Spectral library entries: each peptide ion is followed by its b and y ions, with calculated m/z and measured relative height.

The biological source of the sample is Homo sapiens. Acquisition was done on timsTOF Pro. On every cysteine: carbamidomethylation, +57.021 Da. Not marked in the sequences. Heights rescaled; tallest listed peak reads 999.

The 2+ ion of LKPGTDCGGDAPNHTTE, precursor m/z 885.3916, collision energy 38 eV
698.310, 960 "y6"
769.348, 634 "y7"
884.374, 720 "y8"
886.409, 999 "b9"
1072.473, 711 "b11"
1273.475, 749 "y12"
1420.627, 749 "b14"
1528.597, 355 "y15"

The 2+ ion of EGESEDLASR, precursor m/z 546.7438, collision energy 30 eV
262.151, 825 "y2"
316.114, 530 "b3"
333.188, 893 "y3"
446.272, 726 "y4"
561.299, 878 "y5"
690.342, 151 "y6"
777.374, 818 "y7"
906.416, 371 "y8"
963.438, 999 "y9"

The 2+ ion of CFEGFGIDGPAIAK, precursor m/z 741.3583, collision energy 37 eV
308.106, 586 "b2"
437.149, 648 "b3"
494.170, 449 "b4"
556.345, 999 "y6"
641.239, 604 "b5"
671.372, 409 "y7"
698.260, 222 "b6"
784.456, 493 "y8"
811.344, 329 "b7"
841.478, 613 "y9"
988.546, 342 "y10"
1045.568, 284 "y11"
1151.483, 338 "b11"
1174.610, 218 "y12"

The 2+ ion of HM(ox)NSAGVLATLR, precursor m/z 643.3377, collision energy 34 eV
285.102, 247 "b2"
557.214, 590 "b5"
573.372, 580 "y5"
672.440, 999 "y6"
713.304, 533 "b7"
729.462, 799 "y7"
800.499, 666 "y8"
887.531, 352 "y9"
897.425, 666 "b9"
998.472, 685 "b10"
1001.574, 333 "y10"
1148.609, 619 "y11"